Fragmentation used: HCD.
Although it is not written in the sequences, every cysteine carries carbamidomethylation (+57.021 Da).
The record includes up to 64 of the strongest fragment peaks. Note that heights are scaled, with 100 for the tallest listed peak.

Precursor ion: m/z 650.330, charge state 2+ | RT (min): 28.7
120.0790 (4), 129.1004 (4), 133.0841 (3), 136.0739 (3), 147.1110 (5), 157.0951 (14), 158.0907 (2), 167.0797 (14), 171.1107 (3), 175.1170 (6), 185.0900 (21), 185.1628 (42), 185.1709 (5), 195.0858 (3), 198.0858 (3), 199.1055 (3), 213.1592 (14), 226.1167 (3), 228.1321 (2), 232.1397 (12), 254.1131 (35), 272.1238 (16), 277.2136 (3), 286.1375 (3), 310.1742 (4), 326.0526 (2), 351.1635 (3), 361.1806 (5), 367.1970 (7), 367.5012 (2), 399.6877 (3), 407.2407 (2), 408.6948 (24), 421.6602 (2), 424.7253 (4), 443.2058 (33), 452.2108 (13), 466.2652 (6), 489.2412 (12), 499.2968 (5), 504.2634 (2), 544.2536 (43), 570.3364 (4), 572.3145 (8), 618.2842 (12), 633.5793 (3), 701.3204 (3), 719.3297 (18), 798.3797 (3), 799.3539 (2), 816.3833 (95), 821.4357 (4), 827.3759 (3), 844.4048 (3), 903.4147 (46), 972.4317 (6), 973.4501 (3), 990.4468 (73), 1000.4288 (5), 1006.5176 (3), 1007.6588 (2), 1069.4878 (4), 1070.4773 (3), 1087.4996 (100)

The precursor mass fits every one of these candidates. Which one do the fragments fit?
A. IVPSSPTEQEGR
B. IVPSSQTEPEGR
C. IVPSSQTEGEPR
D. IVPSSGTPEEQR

Answer: A
Matched b and y fragment ions: 14 for A, 11 for B, 9 for C and 9 for D.

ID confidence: 0.99
Labelled peaks: 157.0951 = internal PS-CO, 158.0907 = y1-NH3, 167.0797 = internal PS-H2O, 171.1107 = internal PT-CO, 175.1170 = y1, 185.0900 = internal PS, 185.1628 = a2, 199.1055 = internal PT, 213.1592 = b2, 232.1397 = y2, 254.1131 = internal PSS-H2O, 272.1238 = internal PSS, 286.1375 = internal SPT, 351.1635 = y6-H2O 2+, 361.1806 = y3, 399.6877 = y7-H2O 2+, 408.6948 = y7 2+, 443.2058 = y8-H2O 2+, 452.2108 = y8 2+, 466.2652 = b5-H2O, 489.2412 = y4, 544.2536 = y10 2+, 618.2842 = y5, 701.3204 = y6-H2O, 719.3297 = y6, 798.3797 = y7-H2O, 799.3539 = y7-NH3, 816.3833 = y7, 903.4147 = y8, 972.4317 = y9-H2O, 990.4468 = y9, 1069.4878 = y10-H2O, 1070.4773 = y10-NH3, 1087.4996 = y10